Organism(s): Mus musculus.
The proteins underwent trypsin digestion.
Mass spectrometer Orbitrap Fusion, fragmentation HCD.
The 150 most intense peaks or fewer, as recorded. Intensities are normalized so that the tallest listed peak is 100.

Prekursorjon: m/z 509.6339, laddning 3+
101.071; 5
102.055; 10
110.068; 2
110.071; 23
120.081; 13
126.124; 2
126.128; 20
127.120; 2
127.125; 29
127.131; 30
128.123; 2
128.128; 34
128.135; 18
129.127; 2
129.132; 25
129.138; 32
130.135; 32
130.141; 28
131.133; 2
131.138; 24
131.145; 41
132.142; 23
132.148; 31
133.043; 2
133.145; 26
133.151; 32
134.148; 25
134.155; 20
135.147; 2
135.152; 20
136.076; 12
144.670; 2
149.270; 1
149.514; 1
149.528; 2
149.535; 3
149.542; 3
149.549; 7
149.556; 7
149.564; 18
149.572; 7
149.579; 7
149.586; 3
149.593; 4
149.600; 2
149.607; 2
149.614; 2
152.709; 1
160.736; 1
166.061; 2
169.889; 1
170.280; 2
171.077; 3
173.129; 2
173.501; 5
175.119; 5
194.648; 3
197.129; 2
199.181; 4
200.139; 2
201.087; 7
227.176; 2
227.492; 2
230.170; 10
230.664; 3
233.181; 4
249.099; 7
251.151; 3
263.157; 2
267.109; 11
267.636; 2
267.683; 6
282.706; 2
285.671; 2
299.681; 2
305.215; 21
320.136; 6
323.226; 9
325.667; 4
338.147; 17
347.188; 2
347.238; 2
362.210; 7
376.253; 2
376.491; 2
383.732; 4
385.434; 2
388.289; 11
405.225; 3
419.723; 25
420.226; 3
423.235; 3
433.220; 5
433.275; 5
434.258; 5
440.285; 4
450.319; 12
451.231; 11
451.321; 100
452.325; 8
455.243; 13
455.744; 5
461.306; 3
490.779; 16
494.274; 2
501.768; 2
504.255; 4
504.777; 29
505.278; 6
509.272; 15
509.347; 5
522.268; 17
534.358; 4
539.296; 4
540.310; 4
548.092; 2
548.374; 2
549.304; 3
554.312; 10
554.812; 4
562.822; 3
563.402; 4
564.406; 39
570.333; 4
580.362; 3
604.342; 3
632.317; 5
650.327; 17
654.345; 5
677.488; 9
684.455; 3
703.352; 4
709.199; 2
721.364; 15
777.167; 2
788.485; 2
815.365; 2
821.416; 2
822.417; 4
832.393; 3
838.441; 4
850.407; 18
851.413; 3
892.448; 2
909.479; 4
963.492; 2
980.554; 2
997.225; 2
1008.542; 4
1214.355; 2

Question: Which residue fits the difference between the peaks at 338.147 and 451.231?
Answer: Gap of 113.084 observed, consistent with residue mass 113.084 for leucine or isoleucine (L/I).

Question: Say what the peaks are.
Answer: 451.321 (y1), 564.406 (y2), 282.706 (y2(2+)), 677.488 (y3), 267.109 (b2), 338.147 (b3), 451.231 (b4), 522.268 (b5), 650.327 (b6), 325.667 (b6(2+)), 721.364 (b7), 850.407 (b8), 963.492 (b9), 249.099 (b2-H2O), 320.136 (b3-H2O), 433.220 (b4-H2O), 504.255 (b5-H2O), 632.317 (b6-H2O), 703.352 (b7-H2O), 832.393 (b8-H2O), 102.055 (a1), 423.235 (a4), 494.274 (a5), 822.417 (a8), 199.181 (int LL-CO), 201.087 (int AE), 227.176 (int LL), 101.071 (imm Q), 110.071 (imm H), 305.215 (tag ion), 126.124 (reporter), 126.128 (reporter), 127.120 (reporter), 127.125 (reporter), 127.131 (reporter), 128.123 (reporter), 128.128 (reporter), 128.135 (reporter), 129.127 (reporter), 129.132 (reporter), 129.138 (reporter), 130.135 (reporter), 130.141 (reporter), 131.133 (reporter), 131.138 (reporter), 131.145 (reporter), 132.142 (reporter), 132.148 (reporter), 133.145 (reporter), 133.151 (reporter), 134.148 (reporter), 134.155 (reporter), 135.147 (reporter), 135.152 (reporter), 452.325 (y1 M+1), 851.413 (b8 M+1)

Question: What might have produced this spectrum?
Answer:
* EHALAQAELLK[TMTpro] [firm, 99%]

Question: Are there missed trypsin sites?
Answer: Zero.